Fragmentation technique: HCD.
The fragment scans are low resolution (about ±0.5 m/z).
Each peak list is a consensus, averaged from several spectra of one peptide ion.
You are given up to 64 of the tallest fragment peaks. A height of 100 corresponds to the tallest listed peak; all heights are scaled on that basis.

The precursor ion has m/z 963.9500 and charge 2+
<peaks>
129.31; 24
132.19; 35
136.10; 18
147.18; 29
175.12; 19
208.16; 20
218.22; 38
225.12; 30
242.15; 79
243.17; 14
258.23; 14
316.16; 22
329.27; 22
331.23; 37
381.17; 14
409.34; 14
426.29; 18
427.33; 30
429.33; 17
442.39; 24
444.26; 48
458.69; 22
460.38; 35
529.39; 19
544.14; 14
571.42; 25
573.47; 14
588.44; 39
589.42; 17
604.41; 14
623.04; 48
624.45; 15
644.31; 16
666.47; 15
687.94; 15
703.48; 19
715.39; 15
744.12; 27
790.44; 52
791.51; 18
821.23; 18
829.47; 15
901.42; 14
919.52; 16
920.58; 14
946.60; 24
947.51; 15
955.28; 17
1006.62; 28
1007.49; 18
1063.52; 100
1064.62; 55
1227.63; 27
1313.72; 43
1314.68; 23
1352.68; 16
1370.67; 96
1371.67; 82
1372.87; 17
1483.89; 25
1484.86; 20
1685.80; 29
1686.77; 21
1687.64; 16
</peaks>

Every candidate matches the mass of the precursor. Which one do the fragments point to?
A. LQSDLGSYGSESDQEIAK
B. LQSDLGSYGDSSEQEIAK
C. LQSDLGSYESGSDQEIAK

A. In terms of matched b and y ions, the counts are 17 for A, 14 for B and 15 for C.

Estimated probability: 0.99
Ions assigned: Y immonium at 136.10, y1 at 147.18, y2 at 218.22, b2-17 at 225.12, b2 at 242.15, b3 at 329.27, y3 at 331.23, b4-18 at 426.29, b4-17 at 427.33, y4-18 at 442.39, b4 at 444.26, y4 at 460.38, a5 at 529.39, y5-17 at 571.42, y5 at 588.44, y5 13C at 589.42, y6 at 703.48, y7 at 790.44, y7 13C at 791.51, y8-18 at 901.42, y8 at 919.52, p-18^2 at 955.28, y9 at 1006.62, y9 13C at 1007.49, y10 at 1063.52, y10 13C at 1064.62, y12 at 1313.72, y12 13C at 1314.68, y13-18 at 1352.68, y13 at 1370.67, y13 13C at 1371.67, y14 at 1483.89, y14 13C at 1484.86, y16 at 1685.80, y16 13C at 1686.77